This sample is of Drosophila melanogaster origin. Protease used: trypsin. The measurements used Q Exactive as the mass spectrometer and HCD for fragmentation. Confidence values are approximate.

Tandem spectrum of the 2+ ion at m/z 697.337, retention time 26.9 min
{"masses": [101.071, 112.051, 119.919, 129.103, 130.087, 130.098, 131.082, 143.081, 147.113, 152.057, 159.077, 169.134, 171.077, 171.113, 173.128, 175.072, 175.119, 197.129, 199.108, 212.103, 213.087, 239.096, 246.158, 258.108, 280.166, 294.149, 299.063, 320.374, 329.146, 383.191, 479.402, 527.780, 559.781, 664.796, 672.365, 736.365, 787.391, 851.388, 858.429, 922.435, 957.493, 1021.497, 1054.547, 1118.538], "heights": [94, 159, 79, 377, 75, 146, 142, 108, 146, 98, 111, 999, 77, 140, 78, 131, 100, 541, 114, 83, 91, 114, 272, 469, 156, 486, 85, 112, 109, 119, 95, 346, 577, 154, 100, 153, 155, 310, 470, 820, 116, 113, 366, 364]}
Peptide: SSTPVADNQSIM[Oxidation]K
Confidence: almost certain, 99%
Mods: oxidation on M12; Matched intensity: 53%; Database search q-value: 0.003; From protein: Enhanced level of genomic instability 1 (elg1, Q86BP6); Order not shown by the fragments: N8-I11
Annotation:
101.07,immonium Q
129.10,y_1-H2O
130.09,y_1-NH3
147.11,y_1
175.07,b_2
258.11,b_3-H2O
294.15,y_2
383.19,internal PVAD
527.78,y_10-CH4SO^2
559.78,y_10^2
672.37,y_6-CH4SO
736.37,y_6
787.39,y_7-CH4SO
851.39,y_7
858.43,y_8-CH4SO
922.44,y_8
1021.50,y_9
1118.54,y_10